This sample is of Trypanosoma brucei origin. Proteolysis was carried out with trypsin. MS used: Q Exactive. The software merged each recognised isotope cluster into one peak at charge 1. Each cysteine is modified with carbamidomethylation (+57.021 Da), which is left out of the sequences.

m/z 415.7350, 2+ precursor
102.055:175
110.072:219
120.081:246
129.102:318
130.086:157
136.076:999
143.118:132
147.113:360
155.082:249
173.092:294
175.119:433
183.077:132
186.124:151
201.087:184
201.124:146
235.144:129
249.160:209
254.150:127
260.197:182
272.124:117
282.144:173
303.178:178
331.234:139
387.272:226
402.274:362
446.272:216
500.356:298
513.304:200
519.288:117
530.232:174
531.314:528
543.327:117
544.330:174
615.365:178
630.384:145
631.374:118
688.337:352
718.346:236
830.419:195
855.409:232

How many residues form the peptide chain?
A total of 8 residues.

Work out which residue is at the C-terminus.
Lysine, K.

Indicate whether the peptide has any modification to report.
No, nothing to report.

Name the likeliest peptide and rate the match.
1) EAVEAALK | confident, 99%

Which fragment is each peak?
y1 at 147.113 | y2 at 260.197 | y3 at 331.234 | y4 at 402.274 | y5 at 531.314 | y6 at 630.384 | b2 at 201.087 | y1-18 at 129.102 | y1-17 at 130.086 | y5-18 at 513.304 | b2-18 at 183.077 | b3-18 at 282.144 | a1 at 102.055 | a2 at 173.092 | EAA internal at 272.124

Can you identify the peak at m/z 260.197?
Ion y2 is the peak at m/z 260.197: the last 2 residues (LK), charge 1+.